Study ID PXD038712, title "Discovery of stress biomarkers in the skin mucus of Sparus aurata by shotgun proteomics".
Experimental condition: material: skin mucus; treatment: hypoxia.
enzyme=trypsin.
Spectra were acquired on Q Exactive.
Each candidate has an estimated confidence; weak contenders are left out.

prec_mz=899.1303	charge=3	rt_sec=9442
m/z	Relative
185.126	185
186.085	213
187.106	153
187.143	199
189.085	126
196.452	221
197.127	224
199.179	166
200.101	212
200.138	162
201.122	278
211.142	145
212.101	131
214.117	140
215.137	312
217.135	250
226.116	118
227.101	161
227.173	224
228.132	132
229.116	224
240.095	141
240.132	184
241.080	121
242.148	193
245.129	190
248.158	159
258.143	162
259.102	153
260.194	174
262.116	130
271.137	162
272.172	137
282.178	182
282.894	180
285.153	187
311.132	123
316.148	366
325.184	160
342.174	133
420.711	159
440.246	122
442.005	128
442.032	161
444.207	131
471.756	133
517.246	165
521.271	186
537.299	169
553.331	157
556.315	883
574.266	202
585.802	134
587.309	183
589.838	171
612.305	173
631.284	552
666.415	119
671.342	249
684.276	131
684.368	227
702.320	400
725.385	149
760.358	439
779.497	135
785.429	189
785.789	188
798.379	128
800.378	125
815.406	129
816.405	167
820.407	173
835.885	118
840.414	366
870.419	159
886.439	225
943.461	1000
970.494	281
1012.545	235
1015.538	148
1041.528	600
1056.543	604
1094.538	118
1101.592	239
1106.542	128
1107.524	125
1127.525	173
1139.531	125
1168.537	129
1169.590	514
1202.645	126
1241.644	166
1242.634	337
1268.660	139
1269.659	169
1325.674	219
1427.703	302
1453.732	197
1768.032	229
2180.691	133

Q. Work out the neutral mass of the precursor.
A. The expression (m/z − 1.00728) × 3 evaluates to 2694.369 Da.

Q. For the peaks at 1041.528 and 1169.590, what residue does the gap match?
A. Difference 128.062, in line with glutamine (Q) (residue mass 128.059).

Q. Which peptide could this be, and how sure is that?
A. LTMREEPLAQVGQWLGAMFNYLK
ID confidence: very high, 99%

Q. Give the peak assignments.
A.
187.143 a2
197.127 b2-H2O
215.137 b2
242.148 internal LGA
260.194 y2
282.178 internal PLA
285.153 internal QVG
521.271 b9 2+
537.299 y4
684.368 y5
760.358 b6
798.379 y6-NH3
815.406 y6
820.407 b14 2+
886.439 y7
943.461 y8
970.494 b8
1041.528 b9
1056.543 y9
1169.590 b10
1242.634 y10
1268.660 b11
1269.659 b11 M+1
1325.674 b12
1427.703 y12
1453.732 b13

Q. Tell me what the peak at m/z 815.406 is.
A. m/z 815.406 is y6: the last 6 residues (MFNYLK), charge 1+.

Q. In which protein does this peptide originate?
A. Glycogen debranching enzyme (AGL, A0A671UFB2), residues 984 to 1006.